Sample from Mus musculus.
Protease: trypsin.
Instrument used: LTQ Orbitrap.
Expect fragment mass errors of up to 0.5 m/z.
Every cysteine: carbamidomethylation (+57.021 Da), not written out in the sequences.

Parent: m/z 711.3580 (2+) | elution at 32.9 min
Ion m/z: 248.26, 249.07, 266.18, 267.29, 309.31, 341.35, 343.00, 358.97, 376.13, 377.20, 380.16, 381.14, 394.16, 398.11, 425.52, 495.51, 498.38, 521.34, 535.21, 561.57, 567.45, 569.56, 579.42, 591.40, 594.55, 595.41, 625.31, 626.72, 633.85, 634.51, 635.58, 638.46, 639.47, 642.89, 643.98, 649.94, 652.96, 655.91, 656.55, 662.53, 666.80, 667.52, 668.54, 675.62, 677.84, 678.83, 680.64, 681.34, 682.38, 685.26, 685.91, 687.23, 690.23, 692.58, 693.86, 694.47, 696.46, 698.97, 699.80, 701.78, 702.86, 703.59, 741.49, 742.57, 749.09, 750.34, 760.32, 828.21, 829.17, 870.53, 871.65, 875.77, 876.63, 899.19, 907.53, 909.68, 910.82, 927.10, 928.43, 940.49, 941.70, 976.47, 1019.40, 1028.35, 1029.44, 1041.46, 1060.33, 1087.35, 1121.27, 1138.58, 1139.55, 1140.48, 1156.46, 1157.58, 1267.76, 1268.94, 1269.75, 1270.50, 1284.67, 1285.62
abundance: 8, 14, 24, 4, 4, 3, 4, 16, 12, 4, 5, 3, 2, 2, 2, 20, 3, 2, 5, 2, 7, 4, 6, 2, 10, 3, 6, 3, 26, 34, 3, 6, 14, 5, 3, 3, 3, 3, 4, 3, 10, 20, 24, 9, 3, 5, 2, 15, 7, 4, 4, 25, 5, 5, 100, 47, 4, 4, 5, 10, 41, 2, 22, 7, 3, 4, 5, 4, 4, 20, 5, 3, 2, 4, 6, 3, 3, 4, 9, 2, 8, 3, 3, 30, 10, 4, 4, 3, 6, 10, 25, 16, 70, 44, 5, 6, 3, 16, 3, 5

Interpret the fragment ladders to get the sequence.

Given a precursor m/z of 711.3580 and a charge of 2+, the neutral mass equals 1420.701 Da.

y series, read from the C-terminus, beginning at water plus a proton (19.018):
y? 495.51: +476.49 = an unread stretch
y? 594.55: +99.04 = V
y? 741.49: +146.94 = F
y? 870.53: +129.04 = E
y? 941.70: +71.17 = A
y? 1028.35: +86.65 = S
y? 1284.67: +256.32 = maybe K/Q + K/Q
From the end of the y ladder to the whole peptide (MH+): 137.04 = H

The b series is read from the N-terminus and starts from a proton (1.007):
b? 394.16: +393.15 = an unread stretch
b? 681.34: +287.18 = tentatively M + R, or T + W, order unknown
b? 1041.46: +360.12 = an unread stretch
(MH+ - H2O) less the final b ion: 362.24 = an unread stretch

Between the cleavages of b 1041.46 and y 495.51, by the precursor mass: 114.25 = N

These singly charged ions give only part of the sequence: H{256.32}SAEFVN{362.24}.

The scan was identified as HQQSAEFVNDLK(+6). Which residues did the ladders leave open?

QQ weighs 256.117, for the gap of 256.32.
DLK(+6) weighs 362.226, for the gap of 362.24.
Peptide mass: 1420.704 Da (calculated).

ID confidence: firm, 99%
Peaks accounted for: 495.51 (y4), 594.55 (y5), 741.49 (y6), 870.53 (y7), 941.70 (y8), 1028.35 (y9), 1284.67 (y11), 394.16 (b3), 681.34 (b6), 1041.46 (b9), 1267.76 (y11-17), 633.85 (y11-18(2+)), 249.07 (b2-17), 376.13 (b3-18), 535.21 (b5-17), 266.18 (b2 or y2), 1138.58 (b10-18 or y10-18), 1139.55 (b10-17 or y10-17), 1156.46 (y10 or b10), 595.41 (y5 isotope), 682.38 (b6 isotope), 742.57 (y6 isotope), 871.65 (y7 isotope), 1029.44 (y9 isotope)